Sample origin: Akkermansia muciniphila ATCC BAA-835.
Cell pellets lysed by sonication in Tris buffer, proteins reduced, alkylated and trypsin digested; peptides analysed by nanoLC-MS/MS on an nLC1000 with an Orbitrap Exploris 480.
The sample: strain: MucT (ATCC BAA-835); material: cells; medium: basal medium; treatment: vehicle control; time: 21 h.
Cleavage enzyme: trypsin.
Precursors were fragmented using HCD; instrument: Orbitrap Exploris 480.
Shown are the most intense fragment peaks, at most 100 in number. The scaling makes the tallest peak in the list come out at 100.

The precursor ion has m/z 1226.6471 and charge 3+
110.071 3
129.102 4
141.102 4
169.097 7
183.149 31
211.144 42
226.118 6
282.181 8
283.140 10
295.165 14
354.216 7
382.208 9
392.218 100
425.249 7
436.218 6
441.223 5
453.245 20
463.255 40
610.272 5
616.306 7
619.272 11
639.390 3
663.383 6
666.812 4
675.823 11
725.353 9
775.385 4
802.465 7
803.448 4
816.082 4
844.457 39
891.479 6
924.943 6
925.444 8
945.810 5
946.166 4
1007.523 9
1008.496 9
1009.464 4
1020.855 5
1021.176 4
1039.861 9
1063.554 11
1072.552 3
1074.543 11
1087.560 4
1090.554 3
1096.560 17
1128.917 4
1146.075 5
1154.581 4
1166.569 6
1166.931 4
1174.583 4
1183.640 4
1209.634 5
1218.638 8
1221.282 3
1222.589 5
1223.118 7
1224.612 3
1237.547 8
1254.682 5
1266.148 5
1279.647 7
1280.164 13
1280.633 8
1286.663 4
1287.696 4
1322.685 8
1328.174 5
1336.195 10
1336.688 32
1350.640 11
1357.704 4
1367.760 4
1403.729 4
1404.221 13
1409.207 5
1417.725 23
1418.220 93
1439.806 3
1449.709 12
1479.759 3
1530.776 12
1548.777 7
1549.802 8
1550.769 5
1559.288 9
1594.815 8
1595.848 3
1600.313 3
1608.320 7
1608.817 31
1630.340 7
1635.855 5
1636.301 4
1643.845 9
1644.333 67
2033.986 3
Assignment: LTDEDRMFGTALVVGNEAIKFHLLYPQGVAPLY
Conf.: 0.90
Mods: none
Monoisotopic mass: 3676.8963 Da
Precursor error: +6.3 ppm
Protein's organism: Akkermansia muciniphila
Order taken from the database: L1-A11, G15-E17, A18-F21, P26-V29, L32-Y33
Fragment assignments: 110.07 Imm-H; 282.18 int(APL); 283.14 int(PQG); 295.17 y2; 382.21 int(PQGV); 392.22 y3; 453.25 int(PQGVA); 463.26 y4; 610.27 b11-H2O++; 619.27 b11++; 666.81 b12-H2O++; 675.82 b12++; 725.35 b13++; 844.46 y8; 924.94 b17++; 925.44 b17++ iso1; 1007.52 y9; 1008.50 b19-NH3++; 1072.55 b20-NH3++; 1146.08 b21-NH3++; 1154.58 b21++; 1223.12 b22++; 1237.55 b11; 1279.65 b23++; 1336.20 b24++; 1336.69 b24++ iso1; 1350.64 b12; 1409.21 b25-NH3++; 1417.73 b25++; 1449.71 b13; 1530.78 b14-H2O; 1548.78 b14; 1549.80 b28-H2O++; 1608.32 b29++; 1643.85 b30++